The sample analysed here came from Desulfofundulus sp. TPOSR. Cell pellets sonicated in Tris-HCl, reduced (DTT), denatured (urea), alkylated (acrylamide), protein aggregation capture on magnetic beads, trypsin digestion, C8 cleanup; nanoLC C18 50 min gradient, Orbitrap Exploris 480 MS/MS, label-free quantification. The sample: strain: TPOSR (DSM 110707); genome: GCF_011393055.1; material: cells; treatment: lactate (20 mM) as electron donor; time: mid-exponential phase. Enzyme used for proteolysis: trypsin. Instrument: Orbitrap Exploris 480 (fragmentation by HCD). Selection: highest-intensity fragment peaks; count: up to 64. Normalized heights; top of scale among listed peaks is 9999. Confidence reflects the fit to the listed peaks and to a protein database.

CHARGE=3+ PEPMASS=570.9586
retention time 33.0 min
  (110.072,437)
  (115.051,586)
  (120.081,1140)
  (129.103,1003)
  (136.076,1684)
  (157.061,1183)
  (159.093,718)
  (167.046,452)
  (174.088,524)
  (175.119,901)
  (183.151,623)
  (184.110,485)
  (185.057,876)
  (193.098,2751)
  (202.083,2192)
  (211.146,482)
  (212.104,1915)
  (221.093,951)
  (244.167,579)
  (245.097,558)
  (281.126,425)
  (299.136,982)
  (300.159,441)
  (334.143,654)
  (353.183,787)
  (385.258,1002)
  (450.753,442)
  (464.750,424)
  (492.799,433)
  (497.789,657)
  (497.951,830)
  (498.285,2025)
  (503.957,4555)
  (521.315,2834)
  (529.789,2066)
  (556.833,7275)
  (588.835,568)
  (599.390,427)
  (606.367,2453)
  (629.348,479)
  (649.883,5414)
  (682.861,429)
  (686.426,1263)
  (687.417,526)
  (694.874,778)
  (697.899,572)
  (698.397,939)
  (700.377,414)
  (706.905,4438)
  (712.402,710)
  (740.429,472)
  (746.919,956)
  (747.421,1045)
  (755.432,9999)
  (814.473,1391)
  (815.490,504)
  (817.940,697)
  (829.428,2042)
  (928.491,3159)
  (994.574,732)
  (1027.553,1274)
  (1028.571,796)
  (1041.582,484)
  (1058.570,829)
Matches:
1. GYADFVPM(+15.99)GASTIPLR (probable, 90%)
PTMs: oxidation on M8
Theoretical neutral mass: 1709.8447 Da
Bonds covered: 6 of 15
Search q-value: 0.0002
Annotation: 175.119 [y1], 385.258 [y3], 599.390 [y5], 686.426 [y6], 1058.570 [y10], 529.789 [y10++], 221.093 [b2], 740.429 [y7-NH3], 994.574 [y10-CH4SO], 497.789 [y10-CH4SO++], 193.098 [a2], 120.081 [imm(F)], 136.076 [imm(Y)]